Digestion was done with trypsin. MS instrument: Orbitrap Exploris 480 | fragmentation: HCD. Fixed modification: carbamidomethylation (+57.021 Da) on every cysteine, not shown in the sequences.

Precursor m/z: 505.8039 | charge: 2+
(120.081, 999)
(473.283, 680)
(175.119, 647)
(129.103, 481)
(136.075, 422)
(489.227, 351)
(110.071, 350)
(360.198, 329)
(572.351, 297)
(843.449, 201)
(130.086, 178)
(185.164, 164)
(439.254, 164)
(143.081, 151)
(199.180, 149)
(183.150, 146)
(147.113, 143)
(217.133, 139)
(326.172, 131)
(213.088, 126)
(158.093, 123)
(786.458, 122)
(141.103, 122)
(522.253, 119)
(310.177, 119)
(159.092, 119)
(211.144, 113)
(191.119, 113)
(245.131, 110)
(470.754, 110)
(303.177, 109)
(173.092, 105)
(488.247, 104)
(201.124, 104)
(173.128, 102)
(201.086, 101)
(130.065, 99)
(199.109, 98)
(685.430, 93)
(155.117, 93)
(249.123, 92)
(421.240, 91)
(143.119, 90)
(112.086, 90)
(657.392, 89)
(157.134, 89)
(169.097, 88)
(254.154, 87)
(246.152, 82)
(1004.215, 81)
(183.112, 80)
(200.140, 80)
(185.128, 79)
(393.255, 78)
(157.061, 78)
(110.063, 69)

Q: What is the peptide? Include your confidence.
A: [Gln->pyro-Glu]-QLTLVIGGAR
Confidence: 99%

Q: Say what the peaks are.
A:
* 112.09 = imm. R-NH3
* 158.09 = y1-NH3+
* 175.12 = y1+
* 303.18 = y3+
* 326.17 = b3+
* 360.20 = y4+
* 421.24 = b4-H2O+
* 439.25 = b4+
* 473.28 = y5+
* 572.35 = y6+
* 685.43 = y7+